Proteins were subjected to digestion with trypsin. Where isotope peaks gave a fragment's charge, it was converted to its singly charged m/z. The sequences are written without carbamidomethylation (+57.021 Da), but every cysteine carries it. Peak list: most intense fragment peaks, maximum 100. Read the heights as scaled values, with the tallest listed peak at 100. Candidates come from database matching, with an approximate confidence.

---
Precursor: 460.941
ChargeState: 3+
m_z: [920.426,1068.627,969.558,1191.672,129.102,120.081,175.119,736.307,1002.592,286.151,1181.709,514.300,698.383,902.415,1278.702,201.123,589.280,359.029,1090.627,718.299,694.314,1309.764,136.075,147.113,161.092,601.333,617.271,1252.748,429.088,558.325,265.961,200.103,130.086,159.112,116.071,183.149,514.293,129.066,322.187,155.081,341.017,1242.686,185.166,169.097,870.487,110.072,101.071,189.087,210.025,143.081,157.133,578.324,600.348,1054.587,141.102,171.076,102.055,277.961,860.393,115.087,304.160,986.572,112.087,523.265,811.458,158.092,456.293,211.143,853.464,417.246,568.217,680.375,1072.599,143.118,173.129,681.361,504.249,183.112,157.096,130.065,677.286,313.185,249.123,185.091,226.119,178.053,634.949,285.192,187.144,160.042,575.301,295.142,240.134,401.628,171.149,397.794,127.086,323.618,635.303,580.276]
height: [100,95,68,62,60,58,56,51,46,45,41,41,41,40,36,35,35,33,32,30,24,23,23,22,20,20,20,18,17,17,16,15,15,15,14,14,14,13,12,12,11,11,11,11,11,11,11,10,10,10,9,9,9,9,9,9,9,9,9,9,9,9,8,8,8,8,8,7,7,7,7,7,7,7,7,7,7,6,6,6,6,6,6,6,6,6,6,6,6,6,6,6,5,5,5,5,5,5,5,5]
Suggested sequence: AGALVVNRPQSLR (confidence 0.99)
Mods: none; Formula: C59H105N21O17; Monoisotopic mass: 1379.7997 Da; Precursor neutral mass: 1379.801 Da; Order taken from the database: N7-R8, P9-L12
Ions assigned: 175.119 y1 | 600.348 y5 | 870.487 y7 | 969.558 y8 | 1068.627 y9 | 1181.709 y10 | 1252.748 y11 | 1309.764 y12 | 129.066 b2 | 200.103 b3 | 313.185 b4 | 158.092 y1-NH3 | 853.464 y7-NH3 | 101.071 a2 | 285.192 a4 | 112.087 imm R-NH3